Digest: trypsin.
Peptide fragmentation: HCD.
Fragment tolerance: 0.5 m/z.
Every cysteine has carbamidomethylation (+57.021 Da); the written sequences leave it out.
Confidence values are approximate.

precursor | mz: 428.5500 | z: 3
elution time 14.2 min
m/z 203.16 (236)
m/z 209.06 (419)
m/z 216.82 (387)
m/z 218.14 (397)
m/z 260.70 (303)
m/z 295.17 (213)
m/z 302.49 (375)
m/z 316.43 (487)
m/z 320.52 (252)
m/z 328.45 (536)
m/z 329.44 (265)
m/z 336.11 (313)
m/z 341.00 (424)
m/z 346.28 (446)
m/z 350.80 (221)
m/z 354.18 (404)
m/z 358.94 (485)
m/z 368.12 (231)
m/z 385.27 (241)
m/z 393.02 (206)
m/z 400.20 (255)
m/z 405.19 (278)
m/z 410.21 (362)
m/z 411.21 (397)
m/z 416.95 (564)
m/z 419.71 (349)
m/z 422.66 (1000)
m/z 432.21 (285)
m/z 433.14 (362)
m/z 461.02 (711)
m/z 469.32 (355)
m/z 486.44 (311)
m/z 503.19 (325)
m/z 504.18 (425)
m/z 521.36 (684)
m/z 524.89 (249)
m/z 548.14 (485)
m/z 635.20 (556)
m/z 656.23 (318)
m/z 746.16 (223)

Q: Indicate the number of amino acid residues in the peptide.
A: Length: 12 residues.

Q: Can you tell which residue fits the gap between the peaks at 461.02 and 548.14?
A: Peak-to-peak difference 87.12; matches serine (S), residue mass 87.03.

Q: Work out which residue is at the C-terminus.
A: K, that is, lysine.

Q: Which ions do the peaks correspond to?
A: 218.14 (y2), 295.17 (b3-18), 346.28 (y3), 422.66 (precursor-18^3), 432.21 (b4-18), 461.02 (y4), 486.44 (y9^2), 521.36 (b5), 524.89 (b10-18^2), 548.14 (y5), 635.20 (y6)

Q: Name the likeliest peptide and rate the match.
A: QLAHAQSSDQAK - high, 99%